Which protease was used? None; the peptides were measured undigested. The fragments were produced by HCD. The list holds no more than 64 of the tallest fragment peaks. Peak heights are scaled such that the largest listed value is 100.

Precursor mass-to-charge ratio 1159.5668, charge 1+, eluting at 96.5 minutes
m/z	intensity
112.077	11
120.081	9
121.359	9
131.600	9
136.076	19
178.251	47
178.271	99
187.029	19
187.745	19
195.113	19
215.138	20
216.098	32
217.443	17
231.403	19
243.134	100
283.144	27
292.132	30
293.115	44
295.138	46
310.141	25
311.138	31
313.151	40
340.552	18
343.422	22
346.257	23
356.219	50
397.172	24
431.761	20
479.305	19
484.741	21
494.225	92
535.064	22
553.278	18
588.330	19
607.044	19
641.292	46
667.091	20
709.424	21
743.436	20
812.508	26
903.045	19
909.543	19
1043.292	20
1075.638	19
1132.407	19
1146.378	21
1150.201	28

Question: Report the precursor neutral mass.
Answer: By the relation M = (m/z − 1.00728) × 1, M is 1158.560 Da.

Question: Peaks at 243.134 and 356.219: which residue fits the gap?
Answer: Peak-to-peak difference 113.085; matches leucine or isoleucine (L/I), residue mass 113.084.

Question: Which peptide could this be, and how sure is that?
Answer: LEIYFPSQY
Confidence: 0.99
Other candidates: none

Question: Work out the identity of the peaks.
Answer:
ion	m/z
y(2)	310.141
y(3)	397.172
y(4)	494.225
y(5)	641.292
b(2)	243.134
b(3)	356.219
a(2)	215.138
internal PSQ-H2O	295.138
internal PSQ	313.151
imm F	120.081
imm Y	136.076